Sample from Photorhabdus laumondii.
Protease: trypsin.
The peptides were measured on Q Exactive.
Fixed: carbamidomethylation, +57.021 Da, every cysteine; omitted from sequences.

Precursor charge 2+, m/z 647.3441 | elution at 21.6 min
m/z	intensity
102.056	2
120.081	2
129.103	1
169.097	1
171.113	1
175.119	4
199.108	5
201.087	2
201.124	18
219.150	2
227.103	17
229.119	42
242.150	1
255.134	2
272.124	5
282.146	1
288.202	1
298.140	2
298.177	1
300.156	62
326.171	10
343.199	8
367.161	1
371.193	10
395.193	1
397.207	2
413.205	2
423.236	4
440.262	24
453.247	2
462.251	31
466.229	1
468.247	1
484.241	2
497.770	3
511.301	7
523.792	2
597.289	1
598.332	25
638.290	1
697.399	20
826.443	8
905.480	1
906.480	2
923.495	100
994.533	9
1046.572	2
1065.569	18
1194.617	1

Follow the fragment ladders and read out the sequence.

Precursor m/z = 647.3441, charge = 2+, neutral mass = 1292.674 Da.

The y series is read from the C-terminus and starts from water plus a proton (19.018):
y1 175.119: +156.101 = R
y? 440.262: +265.143 = perhaps H + K (order unknown)
y? 511.301: +71.039 = A
y? 598.332: +87.031 = S
y? 697.399: +99.067 = V
y? 826.443: +129.044 = E
y? 923.495: +97.052 = P
y? 994.533: +71.038 = A
y? 1065.569: +71.036 = A
y? 1194.617: +129.048 = E
Subtract the last y ion from the whole peptide (MH+): 99.06 = V

From a start of one proton (1.007), the b ions read from the N-terminal end:
b2 229.119: +228.112 = perhaps D + L/I, or E + V, or M + P (order unknown)
b3 300.156: +71.037 = A
b4 371.193: +71.037 = A
b5 468.247: +97.054 = P
b6 597.289: +129.042 = E

Combined: VEAAPEVSA<265.143>R. These steps give only the mass of each gap.

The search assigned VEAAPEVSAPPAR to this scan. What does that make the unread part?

The gap of 265.143 is PPA, calculated 265.143.
Total: 1292.672 Da calculated, 1292.674 Da from the precursor.

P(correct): 99%
Fragment assignments:
175.119 y1
440.262 y4
511.301 y5
598.332 y6
697.399 y7
826.443 y8
923.495 y9
462.251 y9 2+
994.533 y10
497.770 y10 2+
1065.569 y11
1194.617 y12
229.119 b2
300.156 b3
371.193 b4
468.247 b5
597.289 b6
423.236 y4-NH3
905.480 y9-H2O
453.247 y9-H2O 2+
282.146 b3-H2O
201.124 a2
343.199 a4
169.097 AP internal
199.108 PE-CO internal
201.087 EA internal
227.103 PE internal
272.124 EAA internal
298.140 APE internal
326.171 PEV internal
397.207 APEV internal
413.205 PEVS internal
484.241 PEVSA internal
102.056 immonium E